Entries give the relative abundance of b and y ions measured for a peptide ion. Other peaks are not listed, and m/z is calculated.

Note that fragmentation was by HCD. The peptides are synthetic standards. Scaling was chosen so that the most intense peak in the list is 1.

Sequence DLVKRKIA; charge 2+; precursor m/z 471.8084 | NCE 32
203.139 ... 0.07 y(2)
229.118 ... 0.57 b(2)
308.219 ... 0.08 y(5)++
328.187 ... 0.03 b(3)
331.234 ... 0.04 y(3)
357.753 ... 0.57 y(6)++
370.742 ... 0.17 b(6)++
414.295 ... 0.53 y(7)++
427.285 ... 0.53 b(7)++
487.335 ... 0.22 y(4)
612.383 ... 0.04 b(5)
615.430 ... 1.00 y(5)
714.498 ... 0.95 y(6)
740.478 ... 0.14 b(6)

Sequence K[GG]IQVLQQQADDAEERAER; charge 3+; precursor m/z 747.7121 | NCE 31
175.119 ... 0.05 y(1)
266.154 ... 0.01 y(4)++
330.675 ... 0.02 y(5)++
356.229 ... 0.10 b(2)
375.199 ... 0.01 y(3)
430.715 ... 0.06 y(7)++
484.288 ... 0.07 b(3)
488.228 ... 0.07 y(8)++
531.300 ... 0.01 y(4)
545.742 ... 0.01 y(9)++
581.260 ... 0.03 y(10)++
583.356 ... 0.05 b(4)
645.289 ... 0.06 y(11)++
660.342 ... 0.02 y(5)
696.440 ... 0.03 b(5)
709.319 ... 0.09 y(12)++
773.348 ... 0.20 y(13)++
824.499 ... 0.02 b(6)
829.890 ... 0.47 y(14)++
860.422 ... 0.06 y(7)
879.424 ... 0.40 y(15)++
943.454 ... 1.00 y(16)++
975.449 ... 0.05 y(8)
999.996 ... 0.20 y(17)++

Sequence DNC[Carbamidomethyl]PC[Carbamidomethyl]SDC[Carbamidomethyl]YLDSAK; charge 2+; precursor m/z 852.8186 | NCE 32
147.113 ... 0.09 y(1)
218.150 ... 0.08 y(2)
230.077 ... 0.52 b(2)
305.182 ... 0.22 y(3)
390.108 ... 0.39 b(3)
420.209 ... 0.25 y(4)
487.161 ... 0.02 b(4)
533.293 ... 0.17 y(5)
609.742 ... 0.05 y(10)++
658.268 ... 0.58 y(11)++
696.356 ... 0.14 y(6)
738.284 ... 0.23 y(12)++
856.387 ... 0.23 y(7)
971.414 ... 0.18 y(8)
1058.446 ... 0.41 y(9)
1218.477 ... 0.25 y(10)
1315.529 ... 1.00 y(11)
1475.560 ... 0.02 y(12)

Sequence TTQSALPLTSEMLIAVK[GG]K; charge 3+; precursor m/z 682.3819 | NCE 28
147.113 ... 0.10 y(1)
203.103 ... 0.23 b(2)
331.161 ... 0.05 b(3)
336.724 ... 0.06 y(5)++
389.251 ... 0.31 y(2)
418.193 ... 0.06 b(4)
458.786 ... 0.04 y(7)++
488.319 ... 0.36 y(3)
489.230 ... 0.08 b(5)
559.356 ... 0.82 y(4)
566.823 ... 0.05 y(9)++
602.314 ... 0.28 b(6)
617.347 ... 0.05 y(10)++
672.440 ... 0.85 y(5)
699.367 ... 0.04 b(7)
722.416 ... 1.00 y(12)++
778.958 ... 0.27 y(13)++
785.524 ... 0.49 y(6)
812.451 ... 0.05 b(8)
814.476 ... 0.07 y(14)++
857.992 ... 0.14 y(15)++
913.499 ... 0.22 b(9)
916.565 ... 0.36 y(7)
922.021 ... 0.11 y(16)++
1045.607 ... 0.11 y(8)
1132.639 ... 0.20 y(9)
1233.687 ... 0.20 y(10)
1260.614 ... 0.09 b(12)
1373.698 ... 0.04 b(13)
1443.824 ... 0.29 y(12)

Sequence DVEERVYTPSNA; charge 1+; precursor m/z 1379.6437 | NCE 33
204.098 ... 0.04 y(2)
215.103 ... 0.10 b(2)
291.130 ... 0.05 y(3)
344.145 ... 0.21 b(3)
388.183 ... 0.61 y(4)
473.188 ... 0.14 b(4)
489.230 ... 0.31 y(5)
629.289 ... 0.47 b(5)
652.294 ... 0.05 y(6)
728.357 ... 0.17 b(6)
751.362 ... 0.03 y(7)
891.421 ... 0.13 b(7)
907.463 ... 0.54 y(8)
992.468 ... 0.23 b(8)
1036.506 ... 1.00 y(9)
1165.548 ... 0.05 y(10)
1176.553 ... 0.06 b(10)
1264.617 ... 0.98 y(11)
1290.596 ... 0.15 b(11)

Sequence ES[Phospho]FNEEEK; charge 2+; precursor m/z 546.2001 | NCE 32
147.113 ... 0.37 y(1)
276.155 ... 0.41 y(2)
297.048 ... 0.04 b(2)
324.645 ... 0.01 y(5)++
405.198 ... 0.28 y(3)
534.241 ... 0.48 y(4)
648.284 ... 1.00 y(5)
795.352 ... 0.17 y(6)
962.350 ... 0.03 y(7)

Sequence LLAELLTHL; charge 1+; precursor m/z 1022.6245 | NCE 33
227.175 ... 0.27 b(2)
269.161 ... 1.00 y(2)
298.213 ... 0.21 b(3)
370.208 ... 0.68 y(3)
427.255 ... 0.76 b(4)
483.293 ... 0.32 y(4)
540.339 ... 0.50 b(5)
596.377 ... 0.17 y(5)
653.423 ... 0.14 b(6)
754.471 ... 0.08 b(7)
796.456 ... 0.12 y(7)
891.530 ... 0.13 b(8)
909.540 ... 0.15 y(8)

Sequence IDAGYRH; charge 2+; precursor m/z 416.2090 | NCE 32
156.077 ... 0.20 y(1)
229.118 ... 0.34 b(2)
266.635 ... 0.08 y(4)++
302.154 ... 0.16 y(5)++
312.178 ... 0.05 y(2)
359.667 ... 0.05 y(6)++
475.241 ... 0.08 y(3)
532.263 ... 0.34 y(4)
603.300 ... 0.86 y(5)
718.327 ... 1.00 y(6)

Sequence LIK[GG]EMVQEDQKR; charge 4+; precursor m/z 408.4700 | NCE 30
175.119 ... 0.37 y(1)
216.140 ... 0.17 y(3)++
227.175 ... 0.27 b(2)
235.160 ... 0.04 b(3)++
273.653 ... 0.12 y(4)++
303.214 ... 0.13 y(2)
338.175 ... 0.10 y(5)++
402.204 ... 0.36 y(6)++
431.272 ... 0.39 y(3)
451.738 ... 0.69 y(7)++
468.902 ... 0.10 y(10)+++
469.313 ... 0.05 b(3)
478.765 ... 0.02 b(7)++
506.596 ... 0.06 y(11)+++
517.258 ... 0.51 y(8)++
546.299 ... 0.57 y(4)
581.780 ... 0.32 y(9)++
598.356 ... 0.05 b(4)
675.342 ... 1.00 y(5)
702.849 ... 0.07 y(10)++
729.396 ... 0.06 b(5)
803.401 ... 0.61 y(6)
902.469 ... 0.18 y(7)
1033.510 ... 0.10 y(8)
1162.552 ... 0.03 y(9)

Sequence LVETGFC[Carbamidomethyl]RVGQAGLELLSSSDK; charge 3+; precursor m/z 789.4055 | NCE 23
147.113 ... 0.02 y(1)
213.160 ... 0.43 b(2)
342.202 ... 0.14 b(3)
349.172 ... 0.02 y(3)
436.204 ... 0.06 y(4)
443.250 ... 0.08 b(4)
482.239 ... 0.01 b(8)++
500.271 ... 0.03 b(5)
523.236 ... 0.13 y(5)
531.774 ... 0.02 b(9)++
560.298 ... 0.02 y(11)++
624.314 ... 0.07 b(11)++
636.320 ... 0.10 y(6)
647.340 ... 0.03 b(6)
652.838 ... 0.02 y(13)++
659.832 ... 0.07 b(12)++
688.343 ... 0.09 b(13)++
702.372 ... 0.02 y(14)++
744.885 ... 0.05 b(14)++
749.404 ... 0.10 y(7)
780.423 ... 0.10 y(15)++
809.406 ... 0.12 b(15)++
860.438 ... 0.12 y(16)++
865.948 ... 0.06 b(16)++
878.447 ... 0.16 y(8)
922.490 ... 0.06 b(17)++
933.973 ... 0.14 y(17)++
962.483 ... 0.34 y(18)++
963.472 ... 0.15 b(8)
966.006 ... 0.03 b(18)++
991.531 ... 0.06 y(9)
1009.522 ... 0.02 b(19)++
1013.007 ... 0.51 y(19)++
1048.552 ... 0.12 y(10)
1053.038 ... 0.03 b(20)++
1062.540 ... 0.04 b(9)
1077.528 ... 1.00 y(20)++
1119.589 ... 0.09 y(11)
1127.063 ... 0.05 y(21)++
1247.648 ... 0.02 y(12)
1304.669 ... 0.04 y(13)
1318.657 ... 0.02 b(12)

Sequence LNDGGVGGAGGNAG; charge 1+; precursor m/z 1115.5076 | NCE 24
261.119 ... 0.02 y(3)
375.162 ... 0.04 y(5)
446.199 ... 0.06 y(6)
457.204 ... 0.02 b(5)
503.221 ... 0.23 y(7)
556.273 ... 0.07 b(6)
560.242 ... 1.00 y(8)
613.294 ... 0.06 b(7)
659.311 ... 0.16 y(9)
670.315 ... 0.09 b(8)
716.332 ... 0.13 y(10)
741.353 ... 0.34 b(9)
773.354 ... 0.20 y(11)
798.374 ... 0.13 b(10)
855.396 ... 0.15 b(11)
888.381 ... 0.18 y(12)
969.438 ... 0.31 b(12)
1002.424 ... 0.04 y(13)
1040.476 ... 0.56 b(13)